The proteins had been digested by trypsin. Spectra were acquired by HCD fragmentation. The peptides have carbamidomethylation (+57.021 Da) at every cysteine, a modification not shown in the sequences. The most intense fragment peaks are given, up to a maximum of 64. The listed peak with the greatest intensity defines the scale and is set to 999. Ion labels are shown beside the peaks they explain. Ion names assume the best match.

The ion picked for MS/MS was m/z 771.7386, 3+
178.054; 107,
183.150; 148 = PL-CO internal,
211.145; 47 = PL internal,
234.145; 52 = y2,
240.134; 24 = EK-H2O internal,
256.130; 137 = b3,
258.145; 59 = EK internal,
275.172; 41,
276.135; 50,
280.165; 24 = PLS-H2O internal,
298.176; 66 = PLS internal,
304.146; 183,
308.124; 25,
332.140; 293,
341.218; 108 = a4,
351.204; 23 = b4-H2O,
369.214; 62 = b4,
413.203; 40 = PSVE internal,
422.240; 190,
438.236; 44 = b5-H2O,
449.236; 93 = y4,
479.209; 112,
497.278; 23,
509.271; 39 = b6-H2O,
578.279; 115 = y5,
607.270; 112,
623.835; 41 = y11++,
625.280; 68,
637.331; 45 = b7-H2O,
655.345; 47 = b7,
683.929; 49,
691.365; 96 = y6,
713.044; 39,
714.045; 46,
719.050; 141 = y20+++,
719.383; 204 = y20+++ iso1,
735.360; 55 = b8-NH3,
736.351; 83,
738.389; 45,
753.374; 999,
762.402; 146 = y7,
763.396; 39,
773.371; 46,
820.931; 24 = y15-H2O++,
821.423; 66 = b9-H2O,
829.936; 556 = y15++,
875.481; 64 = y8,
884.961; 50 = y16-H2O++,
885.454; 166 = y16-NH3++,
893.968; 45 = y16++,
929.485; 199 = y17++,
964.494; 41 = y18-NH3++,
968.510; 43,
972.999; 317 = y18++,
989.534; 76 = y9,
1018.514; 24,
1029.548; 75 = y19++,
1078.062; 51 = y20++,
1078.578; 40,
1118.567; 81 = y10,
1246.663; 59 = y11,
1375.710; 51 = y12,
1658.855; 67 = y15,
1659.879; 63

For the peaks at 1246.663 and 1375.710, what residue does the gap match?
The residue mass of glutamate (E) is 129.043, which matches the gap of 129.047.

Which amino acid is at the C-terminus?
Residue: lysine (K).

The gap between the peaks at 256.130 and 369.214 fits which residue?
The spacing comes out at 113.084. That corresponds to leucine or isoleucine (L/I), residue mass 113.084.

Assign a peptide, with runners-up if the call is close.
TGPLSAQPSVEKENLAIESQSK [confident, 99%]